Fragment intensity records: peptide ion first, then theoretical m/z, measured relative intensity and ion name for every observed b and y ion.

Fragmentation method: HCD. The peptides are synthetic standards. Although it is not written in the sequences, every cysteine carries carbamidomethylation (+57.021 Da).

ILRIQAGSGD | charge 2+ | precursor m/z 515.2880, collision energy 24
134.0448 36 y(1)
191.0663 100 y(2)
227.1754 20 b(2)
278.0983 41 y(3)
312.7132 3 b(5)²⁺
335.1198 35 y(4)
348.2318 5 b(6)²⁺
376.7425 9 b(7)²⁺
383.2765 28 b(3)
406.1569 54 y(5)
420.2585 35 b(8)²⁺
448.7693 30 b(9)²⁺
458.7460 1 y(9)²⁺
496.3606 20 b(4)
534.2155 9 y(6)
624.4191 81 b(5)
647.2995 11 y(7)
695.4563 65 b(6)
752.4777 55 b(7)
803.4006 49 y(8)
839.5098 73 b(8)
896.5312 20 b(9)
916.4847 15 y(9)

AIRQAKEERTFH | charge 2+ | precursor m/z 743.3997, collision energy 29
156.0768 72 y(1)
303.1452 17 y(2)
341.2296 78 b(3)
404.1928 14 y(3)
469.2881 19 b(4)
541.8069 55 b(9)²⁺
560.2939 41 y(4)
592.3307 14 b(10)²⁺
651.3391 25 y(10)²⁺
665.8649 81 b(11)²⁺
668.4202 20 b(6)
689.3365 100 y(5)
797.4628 99 b(7)
818.3792 19 y(6)
926.5054 41 b(8)
1017.5112 23 y(8)
1145.5698 57 y(9)

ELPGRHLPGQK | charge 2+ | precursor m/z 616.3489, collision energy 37
147.1128 35 y(1)
243.1339 13 b(2)
275.1714 9 y(2)
332.1928 18 y(3)
402.2298 5 b(7)²⁺
429.2456 100 y(4)
479.2669 4 b(9)²⁺
495.2856 83 y(9)²⁺
542.3297 7 y(5)
551.8276 11 y(10)²⁺
553.3093 16 b(5)
679.3886 4 y(6)
690.3682 19 b(6)
803.4523 36 b(7)
892.5112 13 y(8)
957.5265 7 b(9)
989.5639 94 y(9)
1085.5851 4 b(10)

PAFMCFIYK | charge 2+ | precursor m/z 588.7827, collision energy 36
147.1128 36 y(1)
169.0972 100 b(2)
310.1761 67 y(2)
316.1656 40 b(3)
423.2602 24 y(3)
447.2061 9 b(4)
570.3286 21 y(4)
607.2367 19 b(5)
730.3593 30 y(5)
754.3051 14 b(6)
861.3997 30 y(6)
867.3892 1 b(7)
1008.4681 36 y(7)
1079.5052 32 y(8)

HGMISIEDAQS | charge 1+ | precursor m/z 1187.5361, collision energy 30
195.0876 41 b(2)
305.1456 4 y(3)
326.1281 92 b(3)
439.2122 100 b(4)
526.2442 48 b(5)
639.3283 42 b(6)
768.3709 45 b(7)
862.4153 4 y(8)
883.3978 80 b(8)
954.4349 50 b(9)
1082.4935 47 b(10)

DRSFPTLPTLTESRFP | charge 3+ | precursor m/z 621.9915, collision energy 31
116.0706 21 y(1)
263.1390 6 y(2)
302.1479 5 b(5)²⁺
352.6718 5 b(6)²⁺
409.2138 6 b(7)²⁺
419.2401 4 y(3)
457.7402 3 b(8)²⁺
506.2722 27 y(4)
508.2640 2 b(9)²⁺
524.2771 37 y(9)²⁺
635.3148 30 y(5)
704.3362 48 b(6)
736.3624 77 y(6)
801.4177 16 b(14)²⁺
817.4203 100 b(7)
849.4465 30 y(7)
874.9520 5 b(15)²⁺
874.9702 5 y(15)²⁺
950.4942 27 y(8)
1015.5208 11 b(9)
1047.5470 38 y(9)
1128.6047 4 b(10)

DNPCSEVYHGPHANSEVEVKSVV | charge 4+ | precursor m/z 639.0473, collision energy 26
118.0863 13 y(1)
217.1547 3 y(2)
230.0771 38 b(2)
304.1867 1 y(3)
327.1299 2 b(3)
380.2342 4 y(7)²⁺
432.2816 8 y(4)
530.2741 2 y(15)³⁺
531.3501 12 y(5)
617.6514 3 y(17)³⁺
660.3926 19 y(6)
689.6762 7 y(19)³⁺
726.3781 4 y(14)²⁺
743.0198 8 y(20)³⁺
759.4611 9 y(7)
775.3707 100 y(21)³⁺
794.9075 2 y(15)²⁺
897.8605 14 b(16)²⁺
947.3947 11 b(17)²⁺
1034.0107 3 y(19)²⁺

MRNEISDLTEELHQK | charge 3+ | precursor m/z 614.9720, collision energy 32
147.1128 44 y(1)
266.1208 14 b(4)²⁺
275.1714 12 y(2)
322.6629 5 b(5)²⁺
366.1789 6 b(6)²⁺
412.2303 22 y(3)
423.6924 15 b(7)²⁺
442.7273 17 y(7)²⁺
499.2693 7 y(8)²⁺
525.3143 14 y(4)
530.7582 10 b(9)²⁺
531.2344 39 b(4)
556.7828 5 y(9)²⁺
644.3185 15 b(5)
654.3569 26 y(5)
731.3505 9 b(6)
783.3995 38 y(6)
846.3774 100 b(7)
884.4472 47 y(7)
959.4615 22 b(8)
1112.5582 5 y(9)
1431.6785 5 b(12)